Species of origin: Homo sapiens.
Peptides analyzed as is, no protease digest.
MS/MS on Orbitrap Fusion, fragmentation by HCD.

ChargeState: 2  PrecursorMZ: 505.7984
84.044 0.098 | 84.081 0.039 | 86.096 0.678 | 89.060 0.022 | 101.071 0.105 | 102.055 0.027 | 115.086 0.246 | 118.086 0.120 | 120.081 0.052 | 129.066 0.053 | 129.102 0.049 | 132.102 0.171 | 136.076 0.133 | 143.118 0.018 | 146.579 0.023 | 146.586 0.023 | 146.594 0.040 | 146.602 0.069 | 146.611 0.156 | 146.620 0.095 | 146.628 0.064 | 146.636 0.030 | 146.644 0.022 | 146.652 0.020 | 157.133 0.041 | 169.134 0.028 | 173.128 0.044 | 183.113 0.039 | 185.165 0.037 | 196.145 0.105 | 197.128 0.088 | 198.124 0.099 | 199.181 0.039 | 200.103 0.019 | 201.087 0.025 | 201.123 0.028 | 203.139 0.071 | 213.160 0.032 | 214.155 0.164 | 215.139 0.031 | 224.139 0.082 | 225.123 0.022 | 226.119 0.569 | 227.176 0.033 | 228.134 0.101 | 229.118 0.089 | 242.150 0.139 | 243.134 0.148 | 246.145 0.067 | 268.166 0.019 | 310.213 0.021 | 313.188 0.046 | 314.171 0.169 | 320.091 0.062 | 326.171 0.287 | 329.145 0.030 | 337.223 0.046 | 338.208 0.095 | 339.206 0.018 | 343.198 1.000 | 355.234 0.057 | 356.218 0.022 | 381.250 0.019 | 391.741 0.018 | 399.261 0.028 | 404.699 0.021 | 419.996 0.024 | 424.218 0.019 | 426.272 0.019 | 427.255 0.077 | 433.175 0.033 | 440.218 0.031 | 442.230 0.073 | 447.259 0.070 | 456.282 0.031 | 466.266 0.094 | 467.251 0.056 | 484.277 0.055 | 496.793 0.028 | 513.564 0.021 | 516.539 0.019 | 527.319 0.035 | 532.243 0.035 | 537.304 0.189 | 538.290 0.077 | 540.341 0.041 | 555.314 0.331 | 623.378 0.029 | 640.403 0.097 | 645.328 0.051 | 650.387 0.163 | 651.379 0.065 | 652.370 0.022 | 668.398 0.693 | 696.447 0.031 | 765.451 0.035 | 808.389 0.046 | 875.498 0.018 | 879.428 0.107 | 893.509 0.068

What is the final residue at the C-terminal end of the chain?
V = valine.

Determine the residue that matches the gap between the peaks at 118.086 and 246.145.
The residue matching the gap of 128.059 is glutamine (Q), residue mass 128.059.

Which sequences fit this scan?
QILEAIPQV
Confidence: very high, 99%
Also possible: n/a

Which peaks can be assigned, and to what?
mz,ion
84.044,immonium E-H2O
86.096,immonium L/I
101.071,a1+
102.055,immonium E
118.086,y1+
198.124,PQ-CO internal
199.181,IL-CO internal
201.087,EA internal
214.155,a2+
215.139,LE-CO internal
224.139,b2-H2O+
225.123,b2-NH3+
226.119,PQ internal
227.176,IL internal
228.134,y2-H2O+
229.118,y2-NH3+
242.150,b2+
243.134,LE internal
246.145,y2+
314.171,LEA internal
326.171,y3-NH3+
337.223,b3-H2O+
338.208,b3-NH3+
343.198,y3+
355.234,b3+
356.218,ILE internal
427.255,ILEA internal
456.282,y4+
466.266,b4-H2O+
467.251,b4-NH3+
484.277,b4+
496.793,prec-H2O++
527.319,y5+
537.304,b5-H2O+
538.290,b5-NH3+
555.314,b5+
640.403,a6+
650.387,b6-H2O+
668.398,b6+
765.451,b7+
875.498,b8-H2O+
893.509,b8+

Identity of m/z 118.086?
Identity of m/z 118.086: y1+ - the last residue (V), charge 1+.